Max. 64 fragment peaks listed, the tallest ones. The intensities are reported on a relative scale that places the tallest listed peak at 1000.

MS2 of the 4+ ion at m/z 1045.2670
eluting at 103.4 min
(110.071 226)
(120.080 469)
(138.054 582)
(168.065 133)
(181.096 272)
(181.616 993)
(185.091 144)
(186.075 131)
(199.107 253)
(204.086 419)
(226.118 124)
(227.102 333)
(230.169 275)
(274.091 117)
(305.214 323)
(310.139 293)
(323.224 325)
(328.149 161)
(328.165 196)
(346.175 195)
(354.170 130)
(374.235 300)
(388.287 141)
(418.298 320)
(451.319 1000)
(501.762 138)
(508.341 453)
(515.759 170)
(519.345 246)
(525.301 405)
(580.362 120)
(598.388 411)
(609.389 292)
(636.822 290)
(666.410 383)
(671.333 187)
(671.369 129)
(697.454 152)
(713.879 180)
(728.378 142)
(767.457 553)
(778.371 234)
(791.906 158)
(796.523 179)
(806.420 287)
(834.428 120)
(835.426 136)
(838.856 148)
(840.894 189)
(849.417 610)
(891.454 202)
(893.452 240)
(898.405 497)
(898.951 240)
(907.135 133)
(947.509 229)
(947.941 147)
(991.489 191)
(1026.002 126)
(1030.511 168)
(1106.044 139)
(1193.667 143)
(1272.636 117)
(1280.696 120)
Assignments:
y1+: 451.319
y2+: 508.341
y3+: 609.389
y4+: 666.410
y5+: 767.457
y9+: 1193.667
y10+: 1280.696
b5+: 806.420
b6+: 893.452
b7+: 1030.511
b7++: 515.759
b9+: 1272.636
b9++: 636.822
b12++: 840.894
b13++: 898.405
b14++: 947.941
b10-H3PO4++: 671.333
b12-H3PO4++: 791.906
b13-H3PO4++: 849.417
b14-H3PO4++: 898.951
b16-H3PO4++: 991.489
b19-H3PO4++: 1106.044
PT-H2O internal: 181.096
SP internal: 185.091
PT internal: 199.107
PE internal: 227.102
PET-H2O internal: 310.139
PET internal: 328.149
PTF-H2O internal: 328.165
PTF internal: 346.175
imm(H): 110.071
imm(F): 120.080
whole tag: 305.214
Peptide: [TMTpro]-GISEDSHLES[Phospho]LQDVGQSAAPTFMISPETVTGTGK[TMTpro]
Confidence: firm, 98%
Close rivals: none
Modifications: a TMTpro tag on the N-terminus, phosphorylation on S10 and a TMTpro tag on K34 | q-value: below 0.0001 | Protein match: Microtubule-associated protein 4 (MAP4, P27816) | Protein positions: 600-633 | Observed mass: 4177.039 Da | Order taken from the database: G1-D5, L8-E9, S10-Q12, G15-I24, P26-V29

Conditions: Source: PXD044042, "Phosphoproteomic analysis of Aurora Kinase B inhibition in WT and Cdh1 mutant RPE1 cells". The sample derives from Homo sapiens. Conditions of this sample: strain: RPE1; material: cells; tmt mix: wild type and Cdh1 mutant, barasertib and untreated. The proteins were cleaved with trypsin. Spectra were acquired by HCD fragmentation; the instrument was Orbitrap Eclipse.